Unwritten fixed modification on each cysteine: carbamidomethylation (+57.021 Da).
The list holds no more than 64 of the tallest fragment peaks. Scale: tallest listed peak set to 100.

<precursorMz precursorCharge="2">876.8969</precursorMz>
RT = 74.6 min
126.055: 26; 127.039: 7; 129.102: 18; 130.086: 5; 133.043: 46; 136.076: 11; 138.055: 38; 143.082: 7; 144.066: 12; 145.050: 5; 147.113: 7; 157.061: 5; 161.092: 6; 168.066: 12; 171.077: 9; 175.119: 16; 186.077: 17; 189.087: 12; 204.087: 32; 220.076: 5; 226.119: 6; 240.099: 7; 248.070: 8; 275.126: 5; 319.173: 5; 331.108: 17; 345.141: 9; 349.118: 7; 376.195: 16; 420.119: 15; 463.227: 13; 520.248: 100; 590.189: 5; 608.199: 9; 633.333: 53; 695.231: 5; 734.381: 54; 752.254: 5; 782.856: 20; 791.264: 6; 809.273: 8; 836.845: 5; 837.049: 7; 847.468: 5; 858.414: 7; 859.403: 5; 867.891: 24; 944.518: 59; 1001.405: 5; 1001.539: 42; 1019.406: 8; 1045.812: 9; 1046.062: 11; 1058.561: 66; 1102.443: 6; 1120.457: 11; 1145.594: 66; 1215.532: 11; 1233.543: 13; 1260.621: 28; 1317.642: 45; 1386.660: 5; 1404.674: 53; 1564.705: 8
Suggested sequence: STCSGDSGGPLTIGSGGSR
Certainty: firm
Lower-ranked matches: none found
Mods: only the fixed ones; Formula: C67H113N23O30S; Explained intensity: 76%; Cleavages seen: 16 of 18; Precursor neutral mass: 1751.779 Da
Explained peaks: 175.119: y1, 319.173: y3, 376.195: y4, 463.227: y5, 520.248: y6, 633.333: y7, 734.381: y8, 847.468: y9, 944.518: y10, 1001.539: y11, 1058.561: y12, 1145.594: y13, 1260.621: y14, 1317.642: y15, 1404.674: y16, 1564.705: y17, 782.856: y17(2+), 189.087: b2, 349.118: b3, 608.199: b6, 695.231: b7, 752.254: b8, 809.273: b9, 1019.406: b11, 1120.457: b12, 1233.543: b13, 1386.660: y16-H2O, 171.077: b2-H2O, 331.108: b3-H2O, 590.189: b6-H2O, 791.264: b9-H2O, 1001.405: b11-H2O, 1102.443: b12-H2O, 1215.532: b13-H2O, 161.092: a2, 867.891: precursor-H2O(2+), 220.076: internal-CS-CO, 248.070: internal-CS, 420.119: internal-CSGD, 133.043: C(cam) immonium

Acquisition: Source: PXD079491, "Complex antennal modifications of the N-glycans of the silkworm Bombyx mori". The sample was prepared from Bombyx mori. The enzyme used for digestion was trypsin. The instrument in this experiment was Q Exactive HF; ions were fragmented by HCD.